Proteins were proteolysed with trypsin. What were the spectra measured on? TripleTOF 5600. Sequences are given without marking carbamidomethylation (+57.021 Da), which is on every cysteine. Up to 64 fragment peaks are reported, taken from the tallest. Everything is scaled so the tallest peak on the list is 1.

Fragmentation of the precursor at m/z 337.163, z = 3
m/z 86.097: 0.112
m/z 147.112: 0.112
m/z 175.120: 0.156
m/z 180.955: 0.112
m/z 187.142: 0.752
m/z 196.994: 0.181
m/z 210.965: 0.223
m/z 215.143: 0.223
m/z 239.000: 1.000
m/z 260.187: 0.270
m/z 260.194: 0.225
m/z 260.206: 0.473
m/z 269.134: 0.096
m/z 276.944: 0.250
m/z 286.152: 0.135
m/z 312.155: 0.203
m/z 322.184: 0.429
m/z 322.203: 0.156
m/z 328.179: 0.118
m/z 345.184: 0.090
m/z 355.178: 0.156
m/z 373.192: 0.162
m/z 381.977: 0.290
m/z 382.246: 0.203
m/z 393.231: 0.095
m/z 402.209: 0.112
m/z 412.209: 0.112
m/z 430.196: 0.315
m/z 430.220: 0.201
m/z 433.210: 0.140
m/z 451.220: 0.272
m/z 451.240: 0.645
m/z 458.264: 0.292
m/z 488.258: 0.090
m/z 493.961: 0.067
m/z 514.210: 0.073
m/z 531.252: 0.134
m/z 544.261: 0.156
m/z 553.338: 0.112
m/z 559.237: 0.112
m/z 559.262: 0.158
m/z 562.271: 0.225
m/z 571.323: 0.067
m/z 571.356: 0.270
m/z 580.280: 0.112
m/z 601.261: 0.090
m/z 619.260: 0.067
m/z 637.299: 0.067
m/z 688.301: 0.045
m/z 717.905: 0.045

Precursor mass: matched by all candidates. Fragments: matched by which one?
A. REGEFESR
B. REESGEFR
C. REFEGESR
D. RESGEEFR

RESGEEFR, candidate D. In terms of matched b and y ions, the counts are 2 for A, 5 for B, 3 for C and 8 for D.

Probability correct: 99%
Fragment ions:
| m/z | ion |
|---|---|
| 175.120 | y1 +R |
| 322.184 | y2 +F |
| 580.280 | y4 +EE |
| 637.299 | y5 +G |
| 286.152 | b2 +RE |
| 430.196 | b4 +SG |
| 559.237 | b5 +E |
| 688.301 | b6 +E |
| 562.271 | y4-H2O |
| 355.178 | b3-H2O |
| 345.184 | a3 |
| 402.209 | a4 |
| 531.252 | a5 |